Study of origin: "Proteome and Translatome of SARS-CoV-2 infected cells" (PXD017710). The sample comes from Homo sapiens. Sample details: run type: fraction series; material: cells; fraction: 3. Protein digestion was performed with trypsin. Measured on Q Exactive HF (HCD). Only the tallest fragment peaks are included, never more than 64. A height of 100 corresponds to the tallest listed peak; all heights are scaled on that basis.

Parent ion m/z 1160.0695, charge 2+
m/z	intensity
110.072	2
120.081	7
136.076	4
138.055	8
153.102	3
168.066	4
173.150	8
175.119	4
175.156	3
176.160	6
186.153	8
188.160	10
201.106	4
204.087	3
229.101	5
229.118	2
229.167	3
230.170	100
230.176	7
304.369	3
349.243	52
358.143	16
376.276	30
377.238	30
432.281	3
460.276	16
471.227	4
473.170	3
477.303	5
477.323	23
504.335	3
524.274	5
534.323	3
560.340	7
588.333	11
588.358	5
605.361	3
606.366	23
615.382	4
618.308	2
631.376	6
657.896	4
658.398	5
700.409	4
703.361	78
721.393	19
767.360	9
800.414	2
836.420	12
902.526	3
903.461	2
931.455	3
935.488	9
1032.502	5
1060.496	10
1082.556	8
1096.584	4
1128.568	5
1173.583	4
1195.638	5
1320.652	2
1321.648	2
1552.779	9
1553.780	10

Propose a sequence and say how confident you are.
(+229.16)-FM(+15.99)QDPMEIFVDDETK(+229.16) - 99%

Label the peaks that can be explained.
120.081 -> F immonium, 230.170 -> cleaved tag, 349.243 -> a1, 358.143 -> int(PME), 376.276 -> y1, 377.238 -> b1, 460.276 -> b2-CH4SO, 471.227 -> int(PMEI), 473.170 -> int(DPME), 477.323 -> y2, 524.274 -> b2, 588.333 -> b3-CH4SO, 588.358 -> y3-H2O, 606.366 -> y3, 703.361 -> b4-CH4SO, 721.393 -> y4, 767.360 -> b4, 800.414 -> b5-CH4SO, 836.420 -> y5, 931.455 -> b6-CH4SO, 935.488 -> y6, 1060.496 -> b7-CH4SO, 1082.556 -> y7, 1173.583 -> b8-CH4SO, 1195.638 -> y8, 1320.652 -> b9-CH4SO, 1321.648 -> b9-CH4SO 13C, 1552.779 -> y11, 1553.780 -> y11 13C

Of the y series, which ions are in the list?
y1, y2, y3, y4, y5, y6, y7, y8 and y11.